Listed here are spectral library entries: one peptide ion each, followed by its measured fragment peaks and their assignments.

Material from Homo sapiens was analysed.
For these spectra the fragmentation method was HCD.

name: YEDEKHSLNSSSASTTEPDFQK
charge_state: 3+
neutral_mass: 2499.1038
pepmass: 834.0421
productMz: [110.07, 120.08, 129.10, 130.09, 136.08, 147.11, 175.12, 202.08, 213.09, 221.13, 222.02, 258.15, 265.12, 275.17, 293.11, 360.16, 408.14, 422.24, 472.24, 487.73, 488.21, 558.75, 602.27, 616.31, 628.27, 634.32, 636.78, 645.78, 671.29, 680.30, 689.30, 701.77, 706.81, 710.78, 715.81, 724.82, 745.35, 759.33, 759.83, 761.30, 763.37, 768.33, 772.06, 784.33, 809.85, 822.37, 824.39, 825.83, 828.38, 864.41, 889.37, 941.41, 965.32, 965.46, 1002.46, 1049.50, 1052.49, 1093.40, 1116.50, 1123.53, 1203.53, 1210.56, 1297.59, 1420.55]
height: [9, 7, 24, 9, 66, 14, 8, 6, 9, 6, 8, 9, 47, 9, 31, 6, 9, 23, 6, 6, 11, 9, 10, 5, 8, 100, 8, 8, 9, 12, 12, 6, 6, 64, 10, 12, 13, 6, 8, 6, 16, 9, 10, 10, 6, 6, 5, 12, 5, 36, 8, 11, 6, 32, 6, 7, 56, 6, 7, 20, 6, 23, 8, 9]
ion: ["immonium H", "immonium F", "y(1)-18", "y(1)-17", "immonium Y", "y(1)", null, "int NS", "int PD", null, null, "y(2)-17", "a(2)", "y(2)", "b(2)", "int PDF", "b(3)", "y(3)", null, null, "int PDFQ", "b(9)(2+)", "b(10)(2+)", "y(5)-18", null, "y(5)", "b(11)-18(2+)", "b(11)(2+)", null, "b(12)-18(2+)", "b(12)(2+)", null, null, null, "b(13)-18(2+)", "b(13)(2+)", "y(6)-18", "b(14)-18(2+)", "b(14)-18(2+) M+1", null, "y(6)", "b(14)(2+)", null, "b(6)-18", "b(15)-18(2+)", null, null, null, null, "y(7)", "b(7)", null, null, "y(8)", "b(8)", null, "y(9)", null, "b(9)", "y(10)", "b(10)", "y(11)", "y(12)", null]
ID confidence: almost certain, 99%

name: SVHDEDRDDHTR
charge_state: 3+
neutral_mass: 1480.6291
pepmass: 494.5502
productMz: [110.07, 114.09, 129.10, 130.09, 147.11, 159.11, 166.06, 175.12, 187.11, 222.08, 222.09, 240.14, 253.09, 257.20, 275.21, 276.17, 306.16, 324.17, 325.23, 364.13, 382.14, 384.65, 400.20, 412.51, 413.23, 420.84, 426.52, 426.85, 432.52, 439.20, 442.17, 449.20, 457.71, 465.54, 471.33, 476.87, 484.78, 485.27, 488.55, 488.88, 497.17, 513.23, 516.23, 522.23, 528.26, 535.22, 549.73, 570.74, 571.24, 579.75, 618.26, 631.24, 639.27, 639.77, 643.28, 648.28, 695.33, 712.35, 729.42, 746.26, 768.29, 840.45, 858.46, 883.32]
height: [42, 5, 28, 6, 11, 63, 2, 11, 5, 2, 3, 3, 10, 2, 6, 3, 7, 6, 5, 1, 2, 4, 15, 2, 32, 2, 6, 9, 100, 2, 11, 2, 12, 4, 5, 3, 2, 12, 2, 3, 4, 4, 2, 18, 6, 1, 2, 5, 5, 49, 2, 5, 7, 8, 3, 59, 1, 6, 6, 5, 3, 6, 13, 10]
ion: ["immonium H", null, null, null, null, "a(2)", null, "y(1)", "b(2)", null, null, null, "int HD", null, null, "y(2)", "b(3)-18", "b(3)", null, "int HDE-18", "int HDE", null, "y(6)(2+)", null, "y(3)", null, null, null, "y(10)(3+)", "b(4)", null, "y(7)-17(2+)", "y(7)(2+)", "y(11)(3+)", null, null, null, null, "precursor-18(3+)", "precursor-18(3+) M+1", "int HDED", "y(8)-18(2+)", null, "y(8)(2+)", "y(4)", "b(9)(2+)", null, "y(9)-18(2+)", "y(9)-17(2+)", "y(9)(2+)", null, null, "y(10)-18(2+)", "y(10)-17(2+)", "y(5)", "y(10)(2+)", null, null, null, null, null, null, null, null]
ID confidence: almost certain, 99%